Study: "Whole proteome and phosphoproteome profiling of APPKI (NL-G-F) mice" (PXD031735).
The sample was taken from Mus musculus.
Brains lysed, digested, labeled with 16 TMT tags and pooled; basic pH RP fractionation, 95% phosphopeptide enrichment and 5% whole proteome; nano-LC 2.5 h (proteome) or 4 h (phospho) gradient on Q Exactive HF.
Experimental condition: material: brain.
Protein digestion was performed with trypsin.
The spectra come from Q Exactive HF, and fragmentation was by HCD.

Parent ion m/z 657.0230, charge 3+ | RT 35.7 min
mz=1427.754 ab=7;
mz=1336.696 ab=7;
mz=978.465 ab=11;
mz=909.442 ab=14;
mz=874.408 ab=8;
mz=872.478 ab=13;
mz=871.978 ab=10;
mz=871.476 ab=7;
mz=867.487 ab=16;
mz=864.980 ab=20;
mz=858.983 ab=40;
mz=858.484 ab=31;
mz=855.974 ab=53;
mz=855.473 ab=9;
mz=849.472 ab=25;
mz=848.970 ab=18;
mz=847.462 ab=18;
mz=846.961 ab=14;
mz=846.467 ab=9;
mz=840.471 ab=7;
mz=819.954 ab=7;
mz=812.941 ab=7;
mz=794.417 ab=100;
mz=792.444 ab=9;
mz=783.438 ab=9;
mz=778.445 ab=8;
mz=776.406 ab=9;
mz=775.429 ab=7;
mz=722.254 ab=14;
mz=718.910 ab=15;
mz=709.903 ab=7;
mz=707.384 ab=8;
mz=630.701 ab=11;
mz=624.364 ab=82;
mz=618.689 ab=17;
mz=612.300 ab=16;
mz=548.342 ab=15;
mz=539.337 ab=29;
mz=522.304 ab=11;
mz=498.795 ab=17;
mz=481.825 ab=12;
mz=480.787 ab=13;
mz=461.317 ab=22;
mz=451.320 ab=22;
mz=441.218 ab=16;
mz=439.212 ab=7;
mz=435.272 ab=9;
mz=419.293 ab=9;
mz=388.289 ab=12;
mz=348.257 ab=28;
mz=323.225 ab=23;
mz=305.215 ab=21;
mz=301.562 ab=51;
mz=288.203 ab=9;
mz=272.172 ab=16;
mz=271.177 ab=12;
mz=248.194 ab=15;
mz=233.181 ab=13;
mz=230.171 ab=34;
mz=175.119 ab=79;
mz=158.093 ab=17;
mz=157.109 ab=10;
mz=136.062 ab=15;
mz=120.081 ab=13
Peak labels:
- 175.119: y1
- 288.203: y2
- 435.272: y3
- 522.304: y4
- 707.384: y6
- 794.417: y7
- 909.442: y8
- 461.317: b1
- 157.109: y1-H2O
- 158.093: y1-NH3
- 271.177: y2-NH3
- 776.406: y7-H2O
- 978.465: y9-H3PO4
- 481.825: b3-H3PO4++
- 539.337: b4-H3PO4++
- 718.910: b8-H3PO4++
- 792.444: b9-H3PO4++
- 624.364: precursor-H3PO4+++
- 120.081: immonium F
- 305.215: intact tag
First choice: (+304.21)-RK(+304.21)S(+79.97)DSNASFLR, 99%
Modified residues: a TMTpro tag on the N-terminus, a TMTpro tag on K2 and phosphorylation on S3; Molecular formula: C69[13C]14H140N21[15N]4O27P; Monoisotopic mass: 1968.0439 Da; Precursor error: +1.6 ppm; Bond coverage: 8 of 10; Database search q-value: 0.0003; Observed mass: 1968.047 Da; Order taken from the database: K2-S3, N6-A7